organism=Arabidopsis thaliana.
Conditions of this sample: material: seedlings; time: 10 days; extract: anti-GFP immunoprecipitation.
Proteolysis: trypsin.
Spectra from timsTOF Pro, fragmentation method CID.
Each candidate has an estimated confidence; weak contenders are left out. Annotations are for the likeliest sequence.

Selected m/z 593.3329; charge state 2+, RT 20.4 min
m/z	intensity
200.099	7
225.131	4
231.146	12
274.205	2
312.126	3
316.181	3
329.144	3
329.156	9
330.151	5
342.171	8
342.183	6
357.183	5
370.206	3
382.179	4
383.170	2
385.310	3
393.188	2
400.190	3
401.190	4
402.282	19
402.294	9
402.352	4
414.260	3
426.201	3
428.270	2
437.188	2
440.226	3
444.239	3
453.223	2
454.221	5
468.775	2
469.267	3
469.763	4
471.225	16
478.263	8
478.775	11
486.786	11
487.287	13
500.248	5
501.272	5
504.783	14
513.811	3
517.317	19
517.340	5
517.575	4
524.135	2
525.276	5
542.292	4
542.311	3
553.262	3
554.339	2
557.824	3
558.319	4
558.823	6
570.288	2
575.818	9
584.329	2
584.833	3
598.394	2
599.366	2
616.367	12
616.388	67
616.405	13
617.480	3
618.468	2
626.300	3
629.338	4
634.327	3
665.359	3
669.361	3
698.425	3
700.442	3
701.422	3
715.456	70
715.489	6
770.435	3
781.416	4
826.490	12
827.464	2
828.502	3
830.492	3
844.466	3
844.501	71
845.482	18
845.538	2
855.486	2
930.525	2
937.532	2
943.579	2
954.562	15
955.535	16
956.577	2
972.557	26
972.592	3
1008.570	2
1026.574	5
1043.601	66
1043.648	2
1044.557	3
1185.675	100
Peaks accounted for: 342.18 -> b4 | 357.18 -> int QEV | 400.19 -> int AAQE | 402.28 -> y3 | 453.22 -> b5-H2O | 471.23 -> b5 | 478.26 -> y8-NH3 2+ | 486.79 -> y8 2+ | 487.29 -> y8 2+ isotope | 517.32 -> y4 | 553.26 -> b6-NH3 | 557.82 -> y10 2+ | 570.29 -> b6 | 584.33 -> parent-H2O 2+ | 584.83 -> parent-NH3 2+ | 599.37 -> y5-NH3 | 616.39 -> y5 | 669.36 -> b7 | 698.43 -> y6-NH3 | 715.46 -> y6 | 826.49 -> y7-H2O | 827.46 -> y7-NH3 | 844.50 -> y7 | 954.56 -> y8-H2O | 955.54 -> y8-NH3 | 972.56 -> y8 | 1026.57 -> y9-NH3 | 1043.60 -> y9 | 1185.68 -> parent
Peptide call: AAAQEVVDKVR, probability 99%
Monoisotopic mass: 1184.6513 Da
Precursor error: -0.1 ppm
Share of listed intensity explained: 65%
Observed mass: 1184.651 Da
Residues whose order the peaks leave open: K9-R11